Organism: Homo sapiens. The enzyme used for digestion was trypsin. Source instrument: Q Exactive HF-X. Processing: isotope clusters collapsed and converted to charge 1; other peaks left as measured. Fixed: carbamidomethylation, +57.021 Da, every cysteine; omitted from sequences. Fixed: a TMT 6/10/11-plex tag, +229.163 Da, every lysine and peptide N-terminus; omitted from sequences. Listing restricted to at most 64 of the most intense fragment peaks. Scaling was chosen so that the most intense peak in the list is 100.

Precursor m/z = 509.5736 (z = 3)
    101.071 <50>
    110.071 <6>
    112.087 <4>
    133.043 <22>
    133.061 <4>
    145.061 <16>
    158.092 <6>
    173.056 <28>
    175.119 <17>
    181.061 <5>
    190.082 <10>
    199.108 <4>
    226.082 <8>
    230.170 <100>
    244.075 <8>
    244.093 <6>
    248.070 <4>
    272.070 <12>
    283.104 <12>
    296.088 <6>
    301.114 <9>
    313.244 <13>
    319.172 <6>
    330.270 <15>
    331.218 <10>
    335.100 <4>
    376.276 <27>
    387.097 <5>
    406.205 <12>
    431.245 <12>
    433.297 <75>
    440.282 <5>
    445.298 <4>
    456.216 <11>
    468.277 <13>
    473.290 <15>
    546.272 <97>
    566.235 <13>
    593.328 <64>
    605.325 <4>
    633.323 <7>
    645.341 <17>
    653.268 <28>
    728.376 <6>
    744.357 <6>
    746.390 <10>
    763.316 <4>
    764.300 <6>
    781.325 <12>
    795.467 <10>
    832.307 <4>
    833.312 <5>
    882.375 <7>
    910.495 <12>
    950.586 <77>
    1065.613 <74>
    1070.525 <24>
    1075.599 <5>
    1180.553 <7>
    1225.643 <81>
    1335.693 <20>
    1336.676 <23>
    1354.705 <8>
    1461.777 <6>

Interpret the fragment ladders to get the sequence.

The precursor, m/z 509.5736 with charge state 3+, has neutral mass 1525.699 Da.

For the y series, read from the C-terminus and start from water plus a proton (19.018):
y1 175.119: +156.101 = R
y3 319.172: +144.053 = perhaps G + S (order unknown)
y4 406.205: +87.033 = S
y5 566.235: +160.030 = C(+57.02)
y6 653.268: +87.033 = S
y7 781.325: +128.057 = Q
y8 882.375: +101.050 = T
Gap from the last y ion to MH+: 644.33 = residues not identified by this step

b ions, from the N-terminus, starting at a proton (1.007):
b2 431.245: +430.238 = perhaps N + S, after taking off the terminal +229.16 (order unknown)
b3 546.272: +115.027 = D
b4 645.341: +99.069 = V
b5 746.390: +101.049 = T

Sequence with mass gaps: <gap 430.238>DVTQSCS<gap 144.053>R.

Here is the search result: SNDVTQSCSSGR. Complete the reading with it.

430.238 = (+229.16)-SN (calculated 430.238)
144.053 = SG (calculated 144.053)
The whole peptide comes to 1525.699 Da, against 1525.699 measured.

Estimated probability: 99%
Ion assignments: imm(Q) (101.071); imm(R-NH3) (112.087); imm(C(cam)) (133.043); y1-NH3 (158.092); y1 (175.119); tag ion (230.170); y3 (319.172); internal SCS (335.100); y4 (406.205); b2 (431.245); b3 (546.272); y5 (566.235); b4 (645.341); y6 (653.268); b5-H2O (728.376); b5 (746.390); y7-H2O (763.316); y7-NH3 (764.300); y7 (781.325); y8 (882.375)